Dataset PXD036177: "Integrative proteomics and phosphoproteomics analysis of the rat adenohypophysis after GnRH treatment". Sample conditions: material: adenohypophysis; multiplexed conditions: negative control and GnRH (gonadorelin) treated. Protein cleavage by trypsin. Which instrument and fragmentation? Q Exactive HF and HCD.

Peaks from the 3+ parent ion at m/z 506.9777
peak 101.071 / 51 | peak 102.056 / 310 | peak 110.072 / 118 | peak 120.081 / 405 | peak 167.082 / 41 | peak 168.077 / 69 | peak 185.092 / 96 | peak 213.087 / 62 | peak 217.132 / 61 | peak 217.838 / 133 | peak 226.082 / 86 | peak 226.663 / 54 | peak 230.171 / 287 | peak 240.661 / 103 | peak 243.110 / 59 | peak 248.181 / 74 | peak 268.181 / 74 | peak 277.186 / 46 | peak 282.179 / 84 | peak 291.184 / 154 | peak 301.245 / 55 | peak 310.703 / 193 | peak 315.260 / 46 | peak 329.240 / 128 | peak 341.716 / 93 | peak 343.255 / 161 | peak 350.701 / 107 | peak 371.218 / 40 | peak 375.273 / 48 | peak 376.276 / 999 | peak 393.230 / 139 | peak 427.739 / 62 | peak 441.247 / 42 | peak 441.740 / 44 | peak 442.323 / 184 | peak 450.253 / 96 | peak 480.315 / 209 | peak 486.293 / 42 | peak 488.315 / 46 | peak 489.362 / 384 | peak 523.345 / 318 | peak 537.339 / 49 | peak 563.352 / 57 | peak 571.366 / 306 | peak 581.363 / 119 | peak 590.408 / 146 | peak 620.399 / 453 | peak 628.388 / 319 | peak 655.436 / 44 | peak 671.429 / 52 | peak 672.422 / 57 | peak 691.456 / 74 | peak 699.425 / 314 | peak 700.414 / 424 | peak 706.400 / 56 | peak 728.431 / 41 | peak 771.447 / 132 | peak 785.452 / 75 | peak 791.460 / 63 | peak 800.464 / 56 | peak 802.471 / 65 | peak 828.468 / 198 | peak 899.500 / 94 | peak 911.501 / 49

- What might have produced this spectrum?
    [TMT6plex]-VLEGAETTLK[TMT6plex]: 99%

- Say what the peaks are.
  - 376.276: y1
- 489.362: y2
- 628.388: b4
- 699.425: b5
- 102.056: imm(E)
- 571.366: b3
- 230.171: tag ion
- 828.468: b6
- 442.323: b2
- 590.408: y3
- 329.240: b1
- 691.456: y4
- 301.245: a1
- 671.429: a5
- 911.501: b7-H2O
Probable second peptide in the scan: [TMT6plex]-LHTFGNPFK[TMT6plex], 3+, precursor 506.97. Ions: b2 480.315, y2 523.345, b3 581.363, y3 620.399, b4 728.431, b5 785.452, y5 791.460, b6 899.500